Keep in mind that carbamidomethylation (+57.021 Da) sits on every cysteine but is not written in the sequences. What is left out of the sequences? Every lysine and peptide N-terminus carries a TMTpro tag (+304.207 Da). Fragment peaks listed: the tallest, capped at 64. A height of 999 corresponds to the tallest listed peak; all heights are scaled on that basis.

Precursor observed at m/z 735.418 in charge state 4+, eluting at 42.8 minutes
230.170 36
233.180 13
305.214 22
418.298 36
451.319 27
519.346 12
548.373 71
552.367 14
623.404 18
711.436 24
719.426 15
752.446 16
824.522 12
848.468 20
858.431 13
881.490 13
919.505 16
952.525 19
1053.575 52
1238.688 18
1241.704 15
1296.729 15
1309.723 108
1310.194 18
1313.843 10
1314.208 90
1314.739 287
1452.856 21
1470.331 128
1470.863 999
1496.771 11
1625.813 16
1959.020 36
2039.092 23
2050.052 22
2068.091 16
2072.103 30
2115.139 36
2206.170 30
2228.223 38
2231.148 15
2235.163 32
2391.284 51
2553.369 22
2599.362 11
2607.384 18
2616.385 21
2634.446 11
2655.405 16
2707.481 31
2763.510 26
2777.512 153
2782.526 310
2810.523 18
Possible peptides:
1. GGKEEEEEEGKIYPK | strong, 90%
Elemental formula: C106[13C]28H216N22[15N]8O41; Theoretical neutral mass: 2937.6441 Da; Explained intensity: 11%; Cleavages seen: 7 of 14; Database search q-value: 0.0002; Taxon: Rattus norvegicus; Observed mass: 2937.643 Da
Labelled peaks:
230.170 36 ?
233.180 13 ?
305.214 22 tag ion
418.298 36 ?
451.319 27 y1
519.346 12 ?
548.373 71 y2
552.367 14 ?
623.404 18 ?
711.436 24 y3
719.426 15 ?
752.446 16 ?
824.522 12 y4
848.468 20 ?
858.431 13 ?
881.490 13 ?
919.505 16 ?
952.525 19 ?
1053.575 52 ?
1238.688 18 b6
1241.704 15 ?
1296.729 15 ?
1309.723 108 ?
1310.194 18 ?
1313.843 10 y6
1314.208 90 ?
1314.739 287 ?
1452.856 21 ?
1470.331 128 ?
1470.863 999 ?
1496.771 11 b8
1625.813 16 b9
1959.020 36 ?
2039.092 23 ?
2050.052 22 ?
2068.091 16 ?
2072.103 30 ?
2115.139 36 b11
2206.170 30 ?
2228.223 38 b12
2231.148 15 ?
2235.163 32 ?
2391.284 51 b13
2553.369 22 ?
2599.362 11 ?
2607.384 18 ?
2616.385 21 ?
2634.446 11 ?
2655.405 16 ?
2707.481 31 ?
2763.510 26 ?
2777.512 153 ?
2782.526 310 ?
2810.523 18 ?

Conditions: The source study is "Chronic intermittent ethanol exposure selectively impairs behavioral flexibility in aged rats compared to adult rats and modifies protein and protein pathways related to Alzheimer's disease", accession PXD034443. Sample from Rattus norvegicus. Experimental condition: material: hippocampus; time: young adult (8 weeks old at start); tmt mix: ethanol gavage and water gavage rats; fraction: 22. Digestion: trypsin. Source instrument: Q Exactive HF.